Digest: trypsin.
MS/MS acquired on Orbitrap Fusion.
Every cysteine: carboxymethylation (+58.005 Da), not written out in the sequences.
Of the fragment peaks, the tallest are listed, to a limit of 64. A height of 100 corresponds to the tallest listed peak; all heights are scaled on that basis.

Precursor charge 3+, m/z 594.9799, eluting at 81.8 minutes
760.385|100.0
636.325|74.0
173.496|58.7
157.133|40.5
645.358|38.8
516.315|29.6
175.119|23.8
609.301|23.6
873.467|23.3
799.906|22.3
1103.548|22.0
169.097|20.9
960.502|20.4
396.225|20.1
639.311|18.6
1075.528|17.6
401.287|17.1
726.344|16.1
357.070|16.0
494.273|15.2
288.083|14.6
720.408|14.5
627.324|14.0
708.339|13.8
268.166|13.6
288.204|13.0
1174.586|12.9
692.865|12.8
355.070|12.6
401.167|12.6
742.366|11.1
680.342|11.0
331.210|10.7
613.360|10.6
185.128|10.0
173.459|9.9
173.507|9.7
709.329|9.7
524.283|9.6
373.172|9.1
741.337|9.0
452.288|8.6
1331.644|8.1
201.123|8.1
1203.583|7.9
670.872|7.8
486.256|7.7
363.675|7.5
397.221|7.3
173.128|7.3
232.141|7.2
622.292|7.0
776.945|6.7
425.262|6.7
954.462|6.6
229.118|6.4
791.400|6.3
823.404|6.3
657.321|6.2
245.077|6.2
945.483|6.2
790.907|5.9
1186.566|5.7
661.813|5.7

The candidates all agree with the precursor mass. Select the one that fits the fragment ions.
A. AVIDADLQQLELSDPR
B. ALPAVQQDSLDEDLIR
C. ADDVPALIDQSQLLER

Choose B, ALPAVQQDSLDEDLIR.

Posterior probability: 99%
Annotation: 157.133 is a2 | 169.097 is internal-PA | 173.128 is internal-SL-CO | 175.119 is y1 | 185.128 is b2 | 201.123 is internal-SL | 229.118 is internal-LD | 245.077 is internal-DE | 268.166 is internal-PAV | 288.204 is y2 | 396.225 is internal-PAVQ | 401.287 is y3 | 452.288 is b5 | 516.315 is y4 | 524.283 is internal-PAVQQ | 639.311 is internal-PAVQQD | 645.358 is y5 | 657.321 is y11-H2O 2+ | 760.385 is y6 | 790.907 is y14-H2O 2+ | 791.400 is y14-NH3 2+ | 799.906 is y14 2+ | 873.467 is y7 | 960.502 is y8 | 1075.528 is y9 | 1186.566 is y10-NH3 | 1203.583 is y10 | 1331.644 is y11